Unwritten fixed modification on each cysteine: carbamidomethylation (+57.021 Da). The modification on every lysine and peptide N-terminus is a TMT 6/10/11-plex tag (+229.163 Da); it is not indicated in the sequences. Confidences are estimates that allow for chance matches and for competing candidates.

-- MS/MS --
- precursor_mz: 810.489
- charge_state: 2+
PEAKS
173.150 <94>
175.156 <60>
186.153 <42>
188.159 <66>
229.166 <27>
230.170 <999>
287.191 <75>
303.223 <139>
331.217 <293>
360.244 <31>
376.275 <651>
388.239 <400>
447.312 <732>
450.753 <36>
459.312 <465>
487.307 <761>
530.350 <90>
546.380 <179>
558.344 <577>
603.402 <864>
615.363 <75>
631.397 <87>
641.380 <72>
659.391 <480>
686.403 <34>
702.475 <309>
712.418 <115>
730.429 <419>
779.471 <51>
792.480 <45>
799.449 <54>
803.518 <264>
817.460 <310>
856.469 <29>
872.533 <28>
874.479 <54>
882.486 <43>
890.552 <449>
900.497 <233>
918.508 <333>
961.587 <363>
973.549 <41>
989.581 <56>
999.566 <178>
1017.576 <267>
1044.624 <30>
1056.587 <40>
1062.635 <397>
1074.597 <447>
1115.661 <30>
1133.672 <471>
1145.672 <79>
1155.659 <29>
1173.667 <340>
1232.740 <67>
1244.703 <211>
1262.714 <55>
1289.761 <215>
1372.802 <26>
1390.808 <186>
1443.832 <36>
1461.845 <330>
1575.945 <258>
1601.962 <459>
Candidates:
#1 TGVATASTVGVAK, probability 0.99
Mods: only the fixed ones; Chemical formula: C65[13C]8H128N16[15N]2O22; Matched intensity: 86%; Backbone bonds with an ion: 12 of 12; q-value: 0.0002; Organism: Staphylococcus aureus; Residues whose order the peaks leave open: none
Peak assignments:
  230.170 tag ion
  303.223 a1
  331.217 b1
  360.244 a2
  376.275 y1
  388.239 b2
  447.312 y2
  459.312 a3
  487.307 b3
  530.350 a4
  546.380 y3
  558.344 b4
  603.402 y4
  631.397 a5
  641.380 b5-H2O
  659.391 b5
  702.475 y5
  712.418 b6-H2O
  730.429 b6
  799.449 b7-H2O
  803.518 y6
  817.460 b7
  872.533 y7-H2O
  890.552 y7
  900.497 b8-H2O
  918.508 b8
  961.587 y8
  989.581 a9
  999.566 b9-H2O
  1017.576 b9
  1044.624 y9-H2O
  1056.587 b10-H2O
  1062.635 y9
  1074.597 b10
  1115.661 y10-H2O
  1133.672 y10
  1145.672 a11
  1155.659 b11-H2O
  1173.667 b11
  1232.740 y11
  1244.703 b12
  1289.761 y12

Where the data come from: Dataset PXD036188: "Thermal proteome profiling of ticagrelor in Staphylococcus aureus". Taxonomy: Staphylococcus aureus. Conditions of this sample: tmt mix: ticagrelor doses and temperatures (2D thermal proteome profiling). Cleaved with trypsin. Acquisition instrument: Q Exactive.